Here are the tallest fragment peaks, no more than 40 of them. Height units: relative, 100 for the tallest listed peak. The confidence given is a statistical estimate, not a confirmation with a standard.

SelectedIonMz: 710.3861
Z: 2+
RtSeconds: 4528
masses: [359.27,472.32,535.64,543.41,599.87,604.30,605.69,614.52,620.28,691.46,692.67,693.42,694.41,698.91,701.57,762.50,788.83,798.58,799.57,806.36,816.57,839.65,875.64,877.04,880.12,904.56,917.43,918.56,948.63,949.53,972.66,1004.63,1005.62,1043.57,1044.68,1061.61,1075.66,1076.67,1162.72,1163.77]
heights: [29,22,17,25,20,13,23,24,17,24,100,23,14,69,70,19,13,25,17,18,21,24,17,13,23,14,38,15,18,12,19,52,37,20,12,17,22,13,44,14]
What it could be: {"TGVSASTW[Oxidation]AAIIAR": "90%"}
Modified residues: oxidation on W8
Calculated mass: 1418.7518 Da
Precursor error: +4.1 ppm
Matched intensity: 52%
Protein match: Probable transglycosylase IsaA (isaA, A6QK59)
Protein positions: 169-182
Organism: Staphylococcus aureus
Peak assignments:
- y3, 359.27
- y4, 472.32
- y5, 543.41
- b7, 604.30
- y6, 614.52
- precursor-H2O++, 701.57
- b8, 806.36
- y7, 816.57
- y8, 917.43
- y8 isotope, 918.56
- b10, 948.63
- b10 isotope, 949.53
- y9, 1004.63
- y9 isotope, 1005.62
- b11-H2O, 1043.57
- b11-H2O isotope, 1044.68
- b11, 1061.61
- y10, 1075.66
- y10 isotope, 1076.67
- y11, 1162.72
- y11 isotope, 1163.77

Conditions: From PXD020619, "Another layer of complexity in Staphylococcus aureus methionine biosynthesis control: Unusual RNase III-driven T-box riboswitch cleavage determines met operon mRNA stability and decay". The sample was prepared from Staphylococcus aureus subsp. aureus str. Newman. Sample details: strain: Newman; material: cells; medium: chemically defined medium without methionine; treatment: methionine addition after methionine deprivation; dose: 10 mM methionine; time: 60 min after methionine addition; method: Orbitrap Elite, label-free. Digestion enzyme: trypsin. Fragmentation was done with CID. Fragment m/z values are accurate only to about 0.5.